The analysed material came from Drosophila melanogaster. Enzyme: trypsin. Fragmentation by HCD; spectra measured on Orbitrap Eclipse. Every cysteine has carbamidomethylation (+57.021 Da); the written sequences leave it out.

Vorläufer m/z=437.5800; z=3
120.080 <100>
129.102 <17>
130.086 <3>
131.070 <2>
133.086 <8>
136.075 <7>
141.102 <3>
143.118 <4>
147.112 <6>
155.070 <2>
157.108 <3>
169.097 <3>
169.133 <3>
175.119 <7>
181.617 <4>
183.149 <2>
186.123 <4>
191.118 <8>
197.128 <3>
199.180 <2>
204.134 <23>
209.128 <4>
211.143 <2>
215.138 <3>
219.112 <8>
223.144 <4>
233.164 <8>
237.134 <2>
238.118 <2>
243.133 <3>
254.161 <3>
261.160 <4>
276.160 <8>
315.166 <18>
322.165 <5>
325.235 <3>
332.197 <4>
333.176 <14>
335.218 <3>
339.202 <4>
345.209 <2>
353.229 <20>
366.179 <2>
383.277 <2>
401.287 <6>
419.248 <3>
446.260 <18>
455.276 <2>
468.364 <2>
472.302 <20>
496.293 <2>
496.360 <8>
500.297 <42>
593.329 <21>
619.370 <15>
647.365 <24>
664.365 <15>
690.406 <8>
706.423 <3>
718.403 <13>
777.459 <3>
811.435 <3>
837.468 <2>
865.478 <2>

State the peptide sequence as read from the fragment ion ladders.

The neutral mass of the precursor (m/z 437.5800, 3+) is 1309.718 Da.

y fragments, read from the C-terminus, starting with one water and one proton (19.018):
y1 147.112: +128.094 = K
y2 204.134: +57.022 = G
y3 333.176: +129.042 = E
y4 446.260: +113.084 = L/I
y5 593.329: +147.069 = F
y6 664.365: +71.036 = A
y7 811.435: +147.070 = F
Whole peptide (MH+) minus the last y ion: 499.29 = residues not identified by this step

From the N-terminus, the b series, with one proton (1.007) as its origin:
b2 254.161: +253.154 = a gap, perhaps P + R
b3 353.229: +99.068 = V
b4 500.297: +147.068 = F
b5 647.365: +147.068 = F
b6 718.403: +71.038 = A
b7 865.478: +147.075 = F

Combined: {253.154}VFFAFLEGK. These steps give only the mass of each gap. Leu and Ile weigh the same, so both are written L.

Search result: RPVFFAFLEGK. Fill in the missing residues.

The gap of 253.154 is RP, calculated 253.154.
Its calculated mass is 1309.718 Da, and the precursor gives 1309.718.

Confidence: 0.99
Fragment assignments: 120.080 (F immonium); 129.102 (y1-H2O); 130.086 (y1-NH3); 147.112 (y1); 169.133 (int PV-CO); 186.123 (y2-H2O); 191.118 (int FA-CO); 197.128 (int PV); 204.134 (y2); 215.138 (int LE-CO); 219.112 (int FA); 233.164 (int FL-CO); 237.134 (b2-NH3); 243.133 (int LE); 254.161 (b2); 261.160 (int FL); 315.166 (y3-H2O); 325.235 (a3); 332.197 (int AFL); 333.176 (y3); 335.218 (b3-H2O); 353.229 (b3); 366.179 (int FFA); 446.260 (y4); 472.302 (a4); 500.297 (b4); 593.329 (y5); 619.370 (a5); 647.365 (b5); 664.365 (y6); 690.406 (a6); 718.403 (b6); 811.435 (y7); 865.478 (b7)